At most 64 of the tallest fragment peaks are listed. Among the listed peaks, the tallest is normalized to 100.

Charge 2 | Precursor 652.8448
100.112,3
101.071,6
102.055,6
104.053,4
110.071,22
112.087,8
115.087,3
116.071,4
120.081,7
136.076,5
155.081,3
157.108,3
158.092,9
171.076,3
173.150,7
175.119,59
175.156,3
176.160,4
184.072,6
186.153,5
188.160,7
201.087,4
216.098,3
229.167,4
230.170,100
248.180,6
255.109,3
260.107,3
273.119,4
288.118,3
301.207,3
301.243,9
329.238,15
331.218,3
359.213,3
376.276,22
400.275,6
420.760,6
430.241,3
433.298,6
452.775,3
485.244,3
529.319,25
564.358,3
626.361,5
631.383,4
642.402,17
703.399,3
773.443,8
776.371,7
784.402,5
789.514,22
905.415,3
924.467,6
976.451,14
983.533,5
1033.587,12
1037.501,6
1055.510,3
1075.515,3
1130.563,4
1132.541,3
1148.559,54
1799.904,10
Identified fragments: 175.119 = y(1) +R | 776.371 = y(6) | 905.415 = y(7) +E | 976.451 = y(8) +A | 329.238 = b(1) +[+229.1629]-V | 400.275 = b(2) +A | 529.319 = b(3) +E | 642.402 = b(4) +I | 773.443 = b(5) +M | 1130.563 = b(8) +QND | 157.108 = y(1)-H2O | 158.092 = y(1)-NH3 | 273.119 = y(2)-NH3 | 301.243 = a(1) | 101.071 = immonium Q | 102.055 = immonium E | 104.053 = immonium M | 112.087 = immonium R-NH3 | 230.170 = cleaved tag
Interpretation: [+229.1629]-VAEIMQNDR (confidence 0.99)
Calculated monoisotopic mass: 1303.6757 Da; Precursor error: -0.5 ppm; Matched intensity: 50%; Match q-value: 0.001; Neutral mass: 1303.675 Da

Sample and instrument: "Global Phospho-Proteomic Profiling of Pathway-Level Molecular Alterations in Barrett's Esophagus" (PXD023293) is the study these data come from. The sample was taken from Homo sapiens. Sample conditions: material: esophageal biopsy; multiplexed: Barrett's esophagus, paired adjacent normal and non-Barrett's control biopsies. Cleavage enzyme: trypsin. The mass spectrometer used for acquisition was Q Exactive HF-X. Note that fragments of known charge are reported as if singly charged.